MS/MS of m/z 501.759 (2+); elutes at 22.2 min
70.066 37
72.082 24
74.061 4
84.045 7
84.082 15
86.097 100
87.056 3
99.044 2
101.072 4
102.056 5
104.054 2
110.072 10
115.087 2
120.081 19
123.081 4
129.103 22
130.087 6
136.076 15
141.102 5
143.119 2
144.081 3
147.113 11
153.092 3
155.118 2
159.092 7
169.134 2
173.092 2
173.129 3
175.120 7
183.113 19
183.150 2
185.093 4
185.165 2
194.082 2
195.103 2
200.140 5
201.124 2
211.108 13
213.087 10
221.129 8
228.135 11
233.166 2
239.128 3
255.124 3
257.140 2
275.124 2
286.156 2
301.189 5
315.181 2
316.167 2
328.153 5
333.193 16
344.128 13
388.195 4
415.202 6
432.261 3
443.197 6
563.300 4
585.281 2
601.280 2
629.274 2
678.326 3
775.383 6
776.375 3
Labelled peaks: 147.11 [y1 +K], 333.19 [y2 +W], 432.26 [y3 +V], 563.30 [y4 +M], 678.33 [y5 +D], 775.38 [y6 +P], 388.20 [y6^2], 228.14 [b2 +LN], 129.10 [y1-H2O], 130.09 [y1-NH3], 315.18 [y2-H2O], 316.17 [y2-NH3], 211.11 [b2-NH3], 200.14 [a2], 185.09 [internal PD-CO], 213.09 [internal PD], 286.16 [internal VW], 344.13 [internal PDM], 443.20 [internal PDMV], 629.27 [internal PDMVW], 70.07 [Imm-P], 72.08 [Imm-V], 84.08 [Imm-K-NH3], 86.10 [Imm-L/I], 87.06 [Imm-N], 104.05 [Imm-M], 159.09 [Imm-W]
Leading candidate: LNPDMVWK (very high, 99%)
PTMs: none
Monoisotopic mass: 1001.5004 Da
Explained intensity: 66%
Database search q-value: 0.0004
Protein match: 2Fe-2S Ferredoxin (NITMOv2_1739, A0A0K2GBB0)
Location: 101-108
Taxon: Nitrospira moscoviensis
Order not shown by the fragments: L1-N2

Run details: Species: Nitrospira moscoviensis. The sample: strain: M-1; genome: NZ_CP011801.1; material: cells; medium: NOB mineral salts medium with nitrite; setting: membrane bioreactor, steady state; extract: membrane protein fraction (DDM solubilised). Proteolysis: trypsin. Acquired on Q Exactive.